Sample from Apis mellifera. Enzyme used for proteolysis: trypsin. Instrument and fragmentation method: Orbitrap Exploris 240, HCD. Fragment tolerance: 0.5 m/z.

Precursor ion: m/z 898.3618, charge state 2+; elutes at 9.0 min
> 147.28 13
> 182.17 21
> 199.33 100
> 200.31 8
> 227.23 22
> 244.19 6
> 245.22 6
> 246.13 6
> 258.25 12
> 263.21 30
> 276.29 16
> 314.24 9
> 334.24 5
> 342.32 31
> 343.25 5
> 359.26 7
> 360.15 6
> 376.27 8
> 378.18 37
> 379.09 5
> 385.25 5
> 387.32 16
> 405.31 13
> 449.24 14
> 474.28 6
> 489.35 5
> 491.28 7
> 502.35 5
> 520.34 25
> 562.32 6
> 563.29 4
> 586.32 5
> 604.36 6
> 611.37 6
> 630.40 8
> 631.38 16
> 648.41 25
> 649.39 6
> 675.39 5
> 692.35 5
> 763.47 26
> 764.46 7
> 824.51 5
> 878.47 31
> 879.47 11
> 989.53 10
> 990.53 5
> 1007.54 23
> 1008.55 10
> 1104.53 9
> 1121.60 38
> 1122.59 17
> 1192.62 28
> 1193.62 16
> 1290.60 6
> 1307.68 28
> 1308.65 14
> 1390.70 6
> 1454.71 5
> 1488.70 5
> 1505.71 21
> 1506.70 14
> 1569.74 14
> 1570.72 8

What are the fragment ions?
147.28,y1 +K
276.29,y2 +E
405.31,y3 +E
520.34,y4 +D
648.41,y5 +Q
763.47,y6 +D
878.47,y7 +D
1007.54,y8 +E
1121.60,y9 +N
1192.62,y10 +A
1307.68,y11 +D
1454.71,y12 +M(+15.99)
1569.74,y13 +D
227.23,b2 +II
342.32,b3 +D
489.35,b4 +M(+15.99)
604.36,b5 +D
675.39,b6 +A
258.25,y2-H2O
387.32,y3-H2O
502.35,y4-H2O
630.40,y5-H2O
631.38,y5-NH3
989.53,y8-H2O
1104.53,y9-NH3
1290.60,y11-NH3
586.32,b5-H2O
199.33,a2
314.24,a3
649.39,y5 13C
764.46,y6 13C
879.47,y7 13C
1008.55,y8 13C
1122.59,y9 13C
1193.62,y10 13C
1308.65,y11 13C
1570.72,y13 13C

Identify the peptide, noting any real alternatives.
{"IIDM(+15.99)DANEDDQDEEK": "almost certain"}

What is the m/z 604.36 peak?
The ion b5 gives the peak at m/z 604.36; it corresponds to the first 5 residues (IIDMD), charge 1+.

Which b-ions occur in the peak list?
b2, b3, b4, b5 and b6.

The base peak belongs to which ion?
The identity of the m/z 199.33 peak is a2: the first 2 residues (II), charge 1+, minus CO.